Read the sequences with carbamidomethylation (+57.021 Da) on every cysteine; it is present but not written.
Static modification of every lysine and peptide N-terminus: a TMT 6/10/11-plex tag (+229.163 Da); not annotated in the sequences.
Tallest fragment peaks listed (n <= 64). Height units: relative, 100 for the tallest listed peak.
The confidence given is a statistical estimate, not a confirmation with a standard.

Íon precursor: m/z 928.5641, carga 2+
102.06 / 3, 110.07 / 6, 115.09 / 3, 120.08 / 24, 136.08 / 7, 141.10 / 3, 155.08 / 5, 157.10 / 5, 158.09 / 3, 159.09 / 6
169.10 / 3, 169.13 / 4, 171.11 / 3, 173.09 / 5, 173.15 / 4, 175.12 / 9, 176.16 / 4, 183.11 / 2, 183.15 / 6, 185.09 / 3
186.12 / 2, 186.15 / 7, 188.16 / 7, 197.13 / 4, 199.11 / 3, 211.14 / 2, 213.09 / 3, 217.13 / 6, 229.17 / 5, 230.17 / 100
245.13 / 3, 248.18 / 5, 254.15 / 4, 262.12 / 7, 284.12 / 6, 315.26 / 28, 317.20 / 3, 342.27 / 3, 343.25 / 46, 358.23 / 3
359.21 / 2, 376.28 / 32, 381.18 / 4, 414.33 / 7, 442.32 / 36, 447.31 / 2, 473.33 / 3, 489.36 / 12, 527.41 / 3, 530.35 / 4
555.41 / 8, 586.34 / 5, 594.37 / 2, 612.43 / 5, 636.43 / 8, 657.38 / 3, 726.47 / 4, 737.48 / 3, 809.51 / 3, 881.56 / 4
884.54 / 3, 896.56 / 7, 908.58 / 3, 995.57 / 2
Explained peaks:
376.28 → y1
489.36 → y2
636.43 → y3
737.48 → y4
884.54 → y5
343.25 → b1
442.32 → b2
555.41 → b3
612.43 → b4
726.47 → b6
809.51 → b7-CH4SO
908.58 → b8-CH4SO
315.26 → a1
414.33 → a2
527.41 → a3
896.56 → parent-CH4SO 2+
171.11 → IG internal
120.08 → Imm-F
230.17 → tag ion
Rank 1: IVIGGGM(+15.99)VFTFLK
Confidence: secure
Calculated monoisotopic mass: 1855.1047 Da
Error: +4.8 ppm
Source protein: Phosphoglycerate kinase (PGK_1, R1FZ52)
Position in protein: 255-267
Precursor neutral mass: 1855.114 Da

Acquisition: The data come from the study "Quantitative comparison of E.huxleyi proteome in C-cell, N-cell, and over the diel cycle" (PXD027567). Biological source: Emiliania huxleyi. The protease used was trypsin. The measurements used Q Exactive HF as the mass spectrometer and HCD for fragmentation.